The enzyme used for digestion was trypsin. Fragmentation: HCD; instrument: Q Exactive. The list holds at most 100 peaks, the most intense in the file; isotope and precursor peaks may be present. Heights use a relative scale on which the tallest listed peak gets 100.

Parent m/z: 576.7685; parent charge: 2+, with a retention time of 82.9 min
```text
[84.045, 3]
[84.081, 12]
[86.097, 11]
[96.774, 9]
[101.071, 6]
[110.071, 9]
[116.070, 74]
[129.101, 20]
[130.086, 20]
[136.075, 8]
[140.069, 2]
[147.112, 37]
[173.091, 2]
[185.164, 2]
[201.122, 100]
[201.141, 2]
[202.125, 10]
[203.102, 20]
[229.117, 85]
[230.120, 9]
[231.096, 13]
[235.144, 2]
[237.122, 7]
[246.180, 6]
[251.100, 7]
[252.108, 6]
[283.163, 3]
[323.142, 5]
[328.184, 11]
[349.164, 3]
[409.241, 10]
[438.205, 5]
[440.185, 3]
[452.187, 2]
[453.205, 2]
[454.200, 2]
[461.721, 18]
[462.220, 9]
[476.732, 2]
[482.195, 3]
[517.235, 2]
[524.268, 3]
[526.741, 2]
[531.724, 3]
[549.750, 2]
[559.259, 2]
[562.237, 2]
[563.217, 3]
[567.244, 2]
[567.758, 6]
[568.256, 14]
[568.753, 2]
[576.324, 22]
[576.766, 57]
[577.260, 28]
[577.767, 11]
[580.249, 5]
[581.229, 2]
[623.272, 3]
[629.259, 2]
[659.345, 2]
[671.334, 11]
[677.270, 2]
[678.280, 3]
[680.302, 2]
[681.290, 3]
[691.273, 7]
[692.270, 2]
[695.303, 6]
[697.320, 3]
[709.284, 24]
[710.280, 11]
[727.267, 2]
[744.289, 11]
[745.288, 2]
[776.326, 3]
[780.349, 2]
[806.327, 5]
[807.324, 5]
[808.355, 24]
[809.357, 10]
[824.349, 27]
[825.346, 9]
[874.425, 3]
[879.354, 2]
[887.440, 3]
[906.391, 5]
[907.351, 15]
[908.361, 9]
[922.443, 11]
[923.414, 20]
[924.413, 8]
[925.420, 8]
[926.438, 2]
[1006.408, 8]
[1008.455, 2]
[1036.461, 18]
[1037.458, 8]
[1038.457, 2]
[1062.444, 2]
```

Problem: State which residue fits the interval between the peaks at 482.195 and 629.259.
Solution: Observed 147.064, residue mass 147.068, matched to phenylalanine (F).

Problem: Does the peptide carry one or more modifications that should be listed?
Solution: None.

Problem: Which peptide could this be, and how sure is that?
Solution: TENHFDYVK [99%]

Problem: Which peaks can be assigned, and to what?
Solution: 84.045 [immonium E-H2O] | 84.081 [immonium K-NH3] | 110.071 [immonium H] | 129.101 [y1-H2O] | 130.086 [y1-NH3] | 136.075 [immonium Y] | 147.112 [y1] | 203.102 [a2] | 231.096 [b2] | 246.180 [y2] | 409.241 [y3] | 453.205 [y7-NH3^2+] | 454.200 [a4] | 461.721 [y7^2+] | 462.220 [y7^2+ iso1] | 482.195 [b4] | 517.235 [y8-H2O^2+] | 524.268 [y4] | 563.217 [internal-HFDY] | 567.758 [prec-H2O^2+] | 568.256 [prec-NH3^2+] | 568.753 [prec-NH3^2+ iso1] | 576.766 [prec^2+] | 629.259 [b5] | 671.334 [y5] | 727.267 [b6-NH3] | 744.289 [b6] | 745.288 [b6 iso1] | 879.354 [a7] | 907.351 [b7] | 908.361 [b7 iso1] | 922.443 [y7]